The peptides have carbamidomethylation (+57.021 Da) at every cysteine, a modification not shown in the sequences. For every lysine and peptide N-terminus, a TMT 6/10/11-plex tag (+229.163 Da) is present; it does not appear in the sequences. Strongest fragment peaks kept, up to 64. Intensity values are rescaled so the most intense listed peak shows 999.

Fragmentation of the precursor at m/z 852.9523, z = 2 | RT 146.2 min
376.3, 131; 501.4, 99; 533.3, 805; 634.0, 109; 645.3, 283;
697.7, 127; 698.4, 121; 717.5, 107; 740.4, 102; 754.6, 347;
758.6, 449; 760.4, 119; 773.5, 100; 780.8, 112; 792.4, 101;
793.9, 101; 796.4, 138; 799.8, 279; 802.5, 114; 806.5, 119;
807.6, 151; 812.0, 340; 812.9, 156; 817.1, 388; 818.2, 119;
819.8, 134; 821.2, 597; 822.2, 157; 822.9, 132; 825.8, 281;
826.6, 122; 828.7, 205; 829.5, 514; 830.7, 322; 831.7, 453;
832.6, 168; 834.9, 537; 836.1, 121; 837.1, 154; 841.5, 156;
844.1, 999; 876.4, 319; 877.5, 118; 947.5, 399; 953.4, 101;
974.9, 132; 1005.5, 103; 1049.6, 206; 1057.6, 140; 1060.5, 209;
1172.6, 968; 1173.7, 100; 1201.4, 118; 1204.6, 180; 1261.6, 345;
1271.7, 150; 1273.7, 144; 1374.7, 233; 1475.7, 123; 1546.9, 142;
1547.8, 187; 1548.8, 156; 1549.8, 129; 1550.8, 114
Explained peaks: 533.3 [y4], 876.4 [y7], 947.5 [y8], 1060.5 [y9], 1204.6 [y11], 1261.6 [y12], 1374.7 [y13], 501.4 [b3], 645.3 [b5], 758.6 [b6], 829.5 [b7], 1057.6 [b9], 1172.6 [b10], 1271.7 [b11], 740.4 [b6-H2O], 844.1 [precursor-H2O^2+], 830.7 [b7 iso1], 877.5 [y7 iso1], 1173.7 [b10 iso1]
Peptide: TLGGSIAPMDVCVR
Match confidence: almost certain
PTMs: only the fixed ones
Elemental formula: C69[13C]4H126N19[15N]O22S2
Error: -0.1 ppm
Share of listed intensity explained: 45%
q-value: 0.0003
Protein: N-acetylglucosamine-6-phosphate deacetylase (Amdhd2, Q8JZV7)
Position in protein: 327-340
Precursor neutral mass: 1703.890 Da

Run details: The sample was taken from Mus musculus. Protease used: trypsin. The peptide ions were fragmented by CID; the mass spectrometer was Orbitrap Fusion Lumos. Fragment tolerance: 0.5 m/z.